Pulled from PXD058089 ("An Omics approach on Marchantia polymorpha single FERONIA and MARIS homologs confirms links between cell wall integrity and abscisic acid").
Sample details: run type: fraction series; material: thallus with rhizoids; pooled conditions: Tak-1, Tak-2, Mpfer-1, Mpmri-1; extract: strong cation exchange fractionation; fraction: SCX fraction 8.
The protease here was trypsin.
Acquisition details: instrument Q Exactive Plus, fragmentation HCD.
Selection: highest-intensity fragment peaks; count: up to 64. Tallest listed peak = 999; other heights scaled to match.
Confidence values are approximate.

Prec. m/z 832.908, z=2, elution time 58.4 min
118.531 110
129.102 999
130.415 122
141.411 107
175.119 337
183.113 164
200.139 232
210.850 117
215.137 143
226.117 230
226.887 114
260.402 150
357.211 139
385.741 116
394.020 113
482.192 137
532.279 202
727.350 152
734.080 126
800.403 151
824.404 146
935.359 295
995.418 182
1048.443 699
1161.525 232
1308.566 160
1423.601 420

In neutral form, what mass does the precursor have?
Result 1663.801 Da; calc: (m/z − 1.00728) × 2.

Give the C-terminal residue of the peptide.
R = arginine.

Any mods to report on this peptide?
Yes, this peptide carries carbamidomethylation on C8.

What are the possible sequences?
LKDFILNC[Carbamidomethyl]QDQDR, probability 0.98

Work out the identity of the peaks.
1048.443 y8, 175.119 y1, 935.359 y7, 1161.525 y9, 357.211 b3

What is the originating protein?
Geranylgeranyl transferase type-2 subunit beta (AXG93_613s1110, A0A176VKL8), residues 253 to 265; the same sequence is also encoded elsewhere (other genes: 1).